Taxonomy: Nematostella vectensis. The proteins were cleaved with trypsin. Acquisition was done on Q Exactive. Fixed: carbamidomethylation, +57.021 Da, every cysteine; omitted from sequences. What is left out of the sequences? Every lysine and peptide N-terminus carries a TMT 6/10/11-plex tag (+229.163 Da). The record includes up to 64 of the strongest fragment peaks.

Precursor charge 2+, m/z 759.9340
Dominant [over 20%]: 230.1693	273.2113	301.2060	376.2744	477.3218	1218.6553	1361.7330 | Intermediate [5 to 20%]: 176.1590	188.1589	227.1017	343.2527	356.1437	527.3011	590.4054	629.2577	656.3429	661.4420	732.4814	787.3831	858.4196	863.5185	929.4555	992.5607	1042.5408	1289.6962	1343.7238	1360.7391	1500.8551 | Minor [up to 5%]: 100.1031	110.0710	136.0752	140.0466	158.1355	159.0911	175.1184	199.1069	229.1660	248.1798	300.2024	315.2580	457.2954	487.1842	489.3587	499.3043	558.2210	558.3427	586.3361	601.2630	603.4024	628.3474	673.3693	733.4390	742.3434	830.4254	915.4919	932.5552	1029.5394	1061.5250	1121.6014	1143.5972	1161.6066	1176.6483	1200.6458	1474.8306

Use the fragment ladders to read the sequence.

The precursor has m/z 759.9340 and charge 2+, which gives a neutral mass of 1517.853 Da.

y ladder, starting at 19.018 for water plus a proton, read from the C-terminus:
y1 376.2744: +357.2566 = K(+229.16)
y2 477.3218: +101.0474 = T
y3 590.4054: +113.0836 = L/I
y4 661.4420: +71.0366 = A
y5 732.4814: +71.0394 = A
y6 863.5185: +131.0371 = M
y7 992.5607: +129.0422 = E
y8 1121.6014: +129.0407 = E
y9 1218.6553: +97.0539 = P
MH+ - last y ion: 300.21 = A with the terminal +229.16

b ions in order from the N-terminus, measured from a proton (1.007):
b1 301.2060: +300.1987 = A with the terminal +229.16
b3 527.3011: +226.0951 = tentatively E + P, order unknown
b4 656.3429: +129.0418 = E
b5 787.3831: +131.0402 = M
b6 858.4196: +71.0365 = A
b7 929.4555: +71.0359 = A
b8 1042.5408: +113.0853 = L/I
b9 1143.5972: +101.0564 = T
What remains between the final b ion and the whole peptide (MH+, less water)? 357.25 = K(+229.16)

The peptide matched here is APEEMAALTK; its mass is calculated as 1517.853 Da. Caveat: nothing in these steps tells L from I.

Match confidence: 99%
What each peak is: internal PE-CO (199.1069), internal PE (227.1017), cleaved tag (230.1693), a1+ (273.2113), b1+ (301.2060), internal PEE (356.1437), y1+ (376.2744), y2+ (477.3218), internal PEEM (487.1842), a3+ (499.3043), b3+ (527.3011), internal PEEMA (558.2210), y3+ (590.4054), a4+ (628.3474), internal PEEMAA (629.2577), b4+ (656.3429), y4+ (661.4420), y5+ (732.4814), b5+ (787.3831), a6+ (830.4254), b6+ (858.4196), y6+ (863.5185), b7+ (929.4555), y7+ (992.5607), b8+ (1042.5408), y8+ (1121.6014), b9+ (1143.5972), y9-H2O+ (1200.6458), y9+ (1218.6553)